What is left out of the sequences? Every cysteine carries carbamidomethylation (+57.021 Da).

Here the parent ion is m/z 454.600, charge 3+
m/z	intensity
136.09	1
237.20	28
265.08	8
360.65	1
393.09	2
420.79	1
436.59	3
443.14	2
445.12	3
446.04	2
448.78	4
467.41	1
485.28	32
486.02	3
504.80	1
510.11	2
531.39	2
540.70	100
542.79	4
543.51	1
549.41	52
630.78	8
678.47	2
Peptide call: TYQPALNKSLVK
Estimated probability: 90%
Formula: C62H104N16O18; Calculated mass: 1360.7715 Da; Protein: Lipoprotein, FMN-binding protein (lp_1070, F9UMN8); Location: 249-260; Measured neutral mass: 1360.778 Da; Stretches of unproven order: A5-K12
Fragment ions:
- y8++, 436.59
- y9++, 485.28
- y10++, 549.41
- y11++, 630.78
- b2, 265.08
- a2, 237.20
- prec-H2O+++, 448.78

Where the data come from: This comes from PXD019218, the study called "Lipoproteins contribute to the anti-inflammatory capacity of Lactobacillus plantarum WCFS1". Species: Lactiplantibacillus plantarum WCFS1. Recorded for this sample: strain: WCFS1; material: culture supernatant proteins; medium: chemically defined medium; extract: TCA precipitation, SDS-PAGE gel slices; genotype: lgt deletion mutant; fraction: gel slice 5. The protein sample was treated with trypsin for digestion. The fragmentation method was CID, and the measurements were made on LTQ Orbitrap. The fragment scans are low resolution (about ±0.5 m/z).